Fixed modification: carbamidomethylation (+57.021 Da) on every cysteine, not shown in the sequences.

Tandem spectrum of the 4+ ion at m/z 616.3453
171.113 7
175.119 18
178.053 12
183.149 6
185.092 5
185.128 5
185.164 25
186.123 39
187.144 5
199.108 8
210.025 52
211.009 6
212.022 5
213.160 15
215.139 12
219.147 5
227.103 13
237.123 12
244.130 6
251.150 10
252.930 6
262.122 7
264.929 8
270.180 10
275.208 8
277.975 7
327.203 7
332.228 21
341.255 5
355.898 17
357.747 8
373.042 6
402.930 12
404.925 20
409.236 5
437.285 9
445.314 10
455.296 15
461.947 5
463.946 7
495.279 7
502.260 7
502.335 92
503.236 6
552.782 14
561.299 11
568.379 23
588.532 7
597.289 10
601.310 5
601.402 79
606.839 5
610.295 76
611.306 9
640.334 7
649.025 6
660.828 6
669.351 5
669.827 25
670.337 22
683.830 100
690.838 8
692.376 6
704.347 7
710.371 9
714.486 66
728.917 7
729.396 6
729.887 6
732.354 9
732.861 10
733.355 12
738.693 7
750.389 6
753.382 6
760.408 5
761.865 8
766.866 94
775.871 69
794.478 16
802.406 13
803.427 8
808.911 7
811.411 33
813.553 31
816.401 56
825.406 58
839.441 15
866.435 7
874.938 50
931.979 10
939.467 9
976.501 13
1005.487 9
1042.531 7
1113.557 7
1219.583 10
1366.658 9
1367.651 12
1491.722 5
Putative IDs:
1) TRTFYGLHQDFPSVVLVGLGKK - almost certain, 99%
Modified residues: none; Chemical formula: C115H180N30O30; Explained intensity: 60%; Bond coverage: 14 of 21; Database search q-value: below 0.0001; Species: Homo sapiens
Ion assignments:
- 171.11: int(GL)
- 185.09: int(PS)
- 185.16: int(VL-CO)
- 186.12: int(GK)
- 213.16: int(VL)
- 251.15: int(LH)
- 270.18: int(LVG)
- 275.21: y2
- 327.20: int(VGLG)
- 332.23: y3
- 357.75: y7++
- 445.31: y4
- 502.34: y5
- 552.78: b9++
- 601.40: y6
- 610.30: b10++
- 683.83: b11++
- 714.49: y7
- 732.35: b12++
- 732.86: b12++ iso1
- 766.87: b13-H2O++
- 775.87: b13++
- 813.55: y8
- 816.40: b14-H2O++
- 825.41: b14++
- 839.44: b7
- 874.94: b15++
- 976.50: b8
- 1219.58: b10
- 1366.66: b11
- 1367.65: b11 iso1

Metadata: Species listed for the study: Homo sapiens and Mus musculus. The sample was digested using trypsin. Instrument of acquisition: Q Exactive.